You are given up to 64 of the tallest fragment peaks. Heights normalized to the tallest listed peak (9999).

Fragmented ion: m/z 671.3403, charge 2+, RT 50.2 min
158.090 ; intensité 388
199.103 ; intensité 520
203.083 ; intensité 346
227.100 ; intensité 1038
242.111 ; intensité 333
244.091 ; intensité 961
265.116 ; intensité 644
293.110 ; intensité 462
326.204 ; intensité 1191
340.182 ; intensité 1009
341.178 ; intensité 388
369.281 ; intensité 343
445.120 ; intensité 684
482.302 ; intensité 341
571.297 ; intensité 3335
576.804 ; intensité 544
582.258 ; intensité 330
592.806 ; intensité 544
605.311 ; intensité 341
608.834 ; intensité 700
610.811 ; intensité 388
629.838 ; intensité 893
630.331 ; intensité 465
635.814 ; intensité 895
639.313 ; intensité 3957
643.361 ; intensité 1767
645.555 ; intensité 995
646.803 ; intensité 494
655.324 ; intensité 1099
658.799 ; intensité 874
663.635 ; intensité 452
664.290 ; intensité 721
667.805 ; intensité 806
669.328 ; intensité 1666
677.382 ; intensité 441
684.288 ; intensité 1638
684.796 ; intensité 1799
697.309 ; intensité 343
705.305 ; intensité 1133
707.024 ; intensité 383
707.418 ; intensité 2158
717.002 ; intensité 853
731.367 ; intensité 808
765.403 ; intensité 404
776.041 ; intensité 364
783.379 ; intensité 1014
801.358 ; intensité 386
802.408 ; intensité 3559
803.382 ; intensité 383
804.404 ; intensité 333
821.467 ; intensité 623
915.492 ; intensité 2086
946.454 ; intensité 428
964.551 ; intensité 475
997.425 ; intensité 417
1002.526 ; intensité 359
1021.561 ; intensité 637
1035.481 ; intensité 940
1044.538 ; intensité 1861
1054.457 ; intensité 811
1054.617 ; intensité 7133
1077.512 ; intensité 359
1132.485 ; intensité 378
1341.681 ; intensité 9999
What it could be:
#1 EYLDNPQRPPL | possible
Fragment matches:
158.090 ; intensité 388 <?>
199.103 ; intensité 520 <?>
203.083 ; intensité 346 <?>
227.100 ; intensité 1038 <?>
242.111 ; intensité 333 <?>
244.091 ; intensité 961 <?>
265.116 ; intensité 644 <a(2)>
293.110 ; intensité 462 <b(2)>
326.204 ; intensité 1191 <y(3)>
340.182 ; intensité 1009 <?>
341.178 ; intensité 388 <?>
369.281 ; intensité 343 <?>
445.120 ; intensité 684 <?>
482.302 ; intensité 341 <y(4)>
571.297 ; intensité 3335 <?>
576.804 ; intensité 544 <?>
582.258 ; intensité 330 <?>
592.806 ; intensité 544 <?>
605.311 ; intensité 341 <?>
608.834 ; intensité 700 <?>
610.811 ; intensité 388 <?>
629.838 ; intensité 893 <?>
630.331 ; intensité 465 <?>
635.814 ; intensité 895 <?>
639.313 ; intensité 3957 <?>
643.361 ; intensité 1767 <?>
645.555 ; intensité 995 <?>
646.803 ; intensité 494 <?>
655.324 ; intensité 1099 <?>
658.799 ; intensité 874 <?>
663.635 ; intensité 452 <?>
664.290 ; intensité 721 <?>
667.805 ; intensité 806 <?>
669.328 ; intensité 1666 <?>
677.382 ; intensité 441 <?>
684.288 ; intensité 1638 <?>
684.796 ; intensité 1799 <?>
697.309 ; intensité 343 <?>
705.305 ; intensité 1133 <?>
707.024 ; intensité 383 <?>
707.418 ; intensité 2158 <y(6)>
717.002 ; intensité 853 <?>
731.367 ; intensité 808 <?>
765.403 ; intensité 404 <?>
776.041 ; intensité 364 <?>
783.379 ; intensité 1014 <?>
801.358 ; intensité 386 <?>
802.408 ; intensité 3559 <?>
803.382 ; intensité 383 <?>
804.404 ; intensité 333 <?>
821.467 ; intensité 623 <y(7)>
915.492 ; intensité 2086 <?>
946.454 ; intensité 428 <?>
964.551 ; intensité 475 <?>
997.425 ; intensité 417 <?>
1002.526 ; intensité 359 <?>
1021.561 ; intensité 637 <?>
1035.481 ; intensité 940 <?>
1044.538 ; intensité 1861 <?>
1054.457 ; intensité 811 <?>
1054.617 ; intensité 7133 <?>
1077.512 ; intensité 359 <?>
1132.485 ; intensité 378 <?>
1341.681 ; intensité 9999 <?>

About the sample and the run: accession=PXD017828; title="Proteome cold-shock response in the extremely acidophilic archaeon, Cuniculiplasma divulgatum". The sample analysed here came from Cuniculiplasma divulgatum. Recorded for this sample: strain: S5 (JCM 30642T); material: cells; medium: modified DSMZ medium 88. Proteolytic enzyme: trypsin.